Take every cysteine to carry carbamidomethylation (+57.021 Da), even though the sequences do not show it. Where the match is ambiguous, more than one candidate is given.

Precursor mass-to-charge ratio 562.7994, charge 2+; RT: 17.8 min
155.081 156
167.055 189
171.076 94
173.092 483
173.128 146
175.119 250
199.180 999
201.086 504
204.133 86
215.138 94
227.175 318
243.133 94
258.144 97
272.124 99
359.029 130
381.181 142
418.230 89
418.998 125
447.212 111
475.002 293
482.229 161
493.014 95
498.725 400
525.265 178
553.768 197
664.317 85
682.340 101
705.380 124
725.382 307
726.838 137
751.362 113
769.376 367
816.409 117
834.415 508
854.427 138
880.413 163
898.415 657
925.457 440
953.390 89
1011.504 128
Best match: LIESSLTSM[+15.9949]K
Posterior probability: 99%
Mods: oxidation on M9
Chemical formula: C47H85N11O18S
Theoretical neutral mass: 1123.5795 Da
Precursor error: +4.2 ppm
Intensity explained: 43%
Backbone bonds with an ion: 6 of 9
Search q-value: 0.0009
What each peak is: y3 381.181, y4 482.229, y6 682.340, y7 769.376, y8 898.415, y9 1011.504, b2 227.175, y4-CH4SO 418.230, y7-CH4SO 705.380, y7-H2O 751.362, y8-CH4SO 834.415, y8-H2O 880.413, a2 199.180
Likely interfering peptide: AEAESLYQSK [z=2] - b2 201.086, b3 272.124, y4 525.265, y6 725.382, y7 854.427, y8 925.457

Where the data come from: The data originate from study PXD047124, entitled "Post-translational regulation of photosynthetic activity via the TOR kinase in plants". Biological source: Nicotiana benthamiana. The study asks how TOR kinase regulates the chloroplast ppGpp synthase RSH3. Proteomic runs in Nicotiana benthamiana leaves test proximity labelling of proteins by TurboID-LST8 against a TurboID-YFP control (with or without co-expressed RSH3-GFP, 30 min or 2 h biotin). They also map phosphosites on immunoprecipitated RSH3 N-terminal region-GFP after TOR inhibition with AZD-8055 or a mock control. Sample conditions: material: leaf; treatment: biotin labelling; time: 30 min; extract: streptavidin enrichment of biotinylated proteins. The protease used was trypsin. Fragmentation: HCD; instrument: Q Exactive.